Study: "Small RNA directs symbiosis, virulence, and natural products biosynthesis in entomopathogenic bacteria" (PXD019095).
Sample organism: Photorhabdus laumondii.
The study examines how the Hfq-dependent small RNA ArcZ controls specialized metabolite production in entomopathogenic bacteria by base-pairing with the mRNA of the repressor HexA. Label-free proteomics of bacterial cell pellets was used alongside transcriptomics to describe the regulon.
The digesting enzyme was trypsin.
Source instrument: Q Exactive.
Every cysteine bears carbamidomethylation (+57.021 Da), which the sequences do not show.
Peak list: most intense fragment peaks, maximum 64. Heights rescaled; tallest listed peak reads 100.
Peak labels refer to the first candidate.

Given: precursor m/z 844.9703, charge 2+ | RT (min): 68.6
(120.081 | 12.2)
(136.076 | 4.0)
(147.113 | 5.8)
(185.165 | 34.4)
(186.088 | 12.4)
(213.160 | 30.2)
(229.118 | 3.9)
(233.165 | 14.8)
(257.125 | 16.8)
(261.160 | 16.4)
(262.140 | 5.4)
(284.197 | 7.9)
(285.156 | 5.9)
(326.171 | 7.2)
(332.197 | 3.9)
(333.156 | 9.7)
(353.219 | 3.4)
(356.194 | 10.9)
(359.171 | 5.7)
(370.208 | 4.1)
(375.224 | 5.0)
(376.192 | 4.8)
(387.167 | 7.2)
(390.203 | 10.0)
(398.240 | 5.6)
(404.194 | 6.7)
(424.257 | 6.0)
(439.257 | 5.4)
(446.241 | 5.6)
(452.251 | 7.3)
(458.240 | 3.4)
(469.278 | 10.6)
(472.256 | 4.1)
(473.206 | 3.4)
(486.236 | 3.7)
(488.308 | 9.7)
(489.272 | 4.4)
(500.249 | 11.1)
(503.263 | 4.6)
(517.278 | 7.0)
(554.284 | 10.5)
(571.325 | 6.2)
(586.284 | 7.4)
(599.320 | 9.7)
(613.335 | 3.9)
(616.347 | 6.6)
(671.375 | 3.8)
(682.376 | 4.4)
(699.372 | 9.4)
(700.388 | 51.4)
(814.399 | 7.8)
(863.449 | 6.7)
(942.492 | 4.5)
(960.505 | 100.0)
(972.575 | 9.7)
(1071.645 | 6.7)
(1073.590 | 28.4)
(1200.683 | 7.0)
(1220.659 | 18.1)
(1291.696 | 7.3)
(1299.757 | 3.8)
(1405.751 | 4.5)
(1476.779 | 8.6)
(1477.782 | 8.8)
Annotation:
  147.11 y1
  262.14 y2
  375.22 y3
  488.31 y4
  700.39 y6
  863.45 y7
  960.51 y8
  1073.59 y9
  1220.66 y10
  1291.70 y11
  1405.75 y12
  1476.78 y13
  213.16 b2
  284.20 b3
  398.24 b4
  469.28 b5
  616.35 b6
  682.38 y6-H2O
  942.49 y8-H2O
  452.25 b5-NH3
  599.32 b6-NH3
  185.17 a2
  186.09 int(AN)
  229.12 int(DL)
  233.17 int(FL-CO)
  257.13 int(ANA)
  261.16 int(FL)
  285.16 int(VAN)
  326.17 int(PDL)
  332.20 int(AFL)
  333.16 int(NAF)
  356.19 int(VANA)
  404.19 int(ANAF)
  439.26 int(PDLL)
  446.24 int(NAFL)
  473.21 int(PYPD)
  554.28 int(PDLLD)
  586.28 int(PYPDL)
  699.37 int(PYPDLL)
  120.08 immonium F
  136.08 immonium Y
  1477.78 y13 M+1
Candidates, best first:
1) IVANAFLPYPDLLDK (confidence 99%)
Elemental formula: C81H125N17O22; Matched intensity: 81%; Stretches of unproven order: I1-V2, P10-D11